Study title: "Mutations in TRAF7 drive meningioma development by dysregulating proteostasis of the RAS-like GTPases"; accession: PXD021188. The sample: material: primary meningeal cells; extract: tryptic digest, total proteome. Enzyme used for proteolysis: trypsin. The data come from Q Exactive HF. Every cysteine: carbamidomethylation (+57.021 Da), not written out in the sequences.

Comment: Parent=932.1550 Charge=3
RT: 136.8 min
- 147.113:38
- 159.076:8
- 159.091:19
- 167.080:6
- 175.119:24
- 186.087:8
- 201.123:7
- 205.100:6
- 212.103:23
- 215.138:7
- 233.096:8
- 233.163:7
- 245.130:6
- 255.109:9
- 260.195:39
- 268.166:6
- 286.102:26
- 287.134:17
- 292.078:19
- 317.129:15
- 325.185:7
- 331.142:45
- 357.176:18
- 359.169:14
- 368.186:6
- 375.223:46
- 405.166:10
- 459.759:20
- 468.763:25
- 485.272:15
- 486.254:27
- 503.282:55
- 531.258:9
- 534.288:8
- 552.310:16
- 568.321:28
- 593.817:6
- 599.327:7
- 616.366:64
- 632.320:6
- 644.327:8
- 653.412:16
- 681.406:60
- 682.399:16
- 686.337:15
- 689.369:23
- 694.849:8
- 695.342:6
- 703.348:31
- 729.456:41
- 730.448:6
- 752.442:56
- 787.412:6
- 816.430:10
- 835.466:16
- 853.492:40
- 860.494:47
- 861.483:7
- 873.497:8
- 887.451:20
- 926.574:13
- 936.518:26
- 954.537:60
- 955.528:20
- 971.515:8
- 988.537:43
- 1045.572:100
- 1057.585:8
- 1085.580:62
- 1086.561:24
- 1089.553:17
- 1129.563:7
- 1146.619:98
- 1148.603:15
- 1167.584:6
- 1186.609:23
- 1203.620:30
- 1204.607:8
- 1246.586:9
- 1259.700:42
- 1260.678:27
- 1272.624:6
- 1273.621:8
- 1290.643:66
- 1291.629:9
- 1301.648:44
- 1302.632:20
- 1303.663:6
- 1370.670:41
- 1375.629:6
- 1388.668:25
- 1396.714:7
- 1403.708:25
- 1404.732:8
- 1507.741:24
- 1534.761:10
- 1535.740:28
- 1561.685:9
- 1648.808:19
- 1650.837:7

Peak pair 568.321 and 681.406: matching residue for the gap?
Taking the difference yields 113.085, in agreement with leucine or isoleucine (L/I), residue mass 113.084.

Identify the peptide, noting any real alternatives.
RGPTGVIATTMTDSFLTGQMLLQDLK (0.99)

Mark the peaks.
{"147.11": "y1", "260.20": "y2", "375.22": "y3", "503.28": "y4", "616.37": "y5", "729.46": "y6", "860.49": "y7", "988.54": "y8", "1045.57": "y9", "1146.62": "y10", "1259.70": "y11", "568.32": "b6", "681.41": "b7", "752.44": "b8", "853.49": "b9", "954.54": "b10", "1085.58": "b11", "1186.61": "b12", "593.82": "b12^2", "1301.65": "b13", "1388.67": "b14", "694.85": "b14^2", "1535.74": "b15", "1648.81": "b16", "485.27": "y4-H2O", "486.25": "y4-NH3", "971.52": "y8-NH3", "835.47": "b9-H2O", "936.52": "b10-H2O", "468.76": "b10-H2O^2", "534.29": "b11-H2O^2", "1370.67": "b14-H2O", "686.34": "b14-NH3^2", "653.41": "a7", "1057.59": "a11", "159.08": "internal-TG", "186.09": "internal-GQ", "205.10": "internal-TM-CO", "215.14": "internal-LT", "233.10": "internal-TM", "245.13": "internal-ML", "287.13": "internal-TGQ", "317.13": "internal-GQM", "357.18": "internal-LQD"}

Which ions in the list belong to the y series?
y1, y2, y3, y4, y5, y6, y7, y8, y9, y10 and y11.

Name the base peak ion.
m/z 1045.572 is y9: the last 9 residues (GQMLLQDLK), charge 1+.

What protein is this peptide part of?
NADPH:adrenodoxin oxidoreductase, mitochondrial (FDXR, P22570), residues 401 to 426.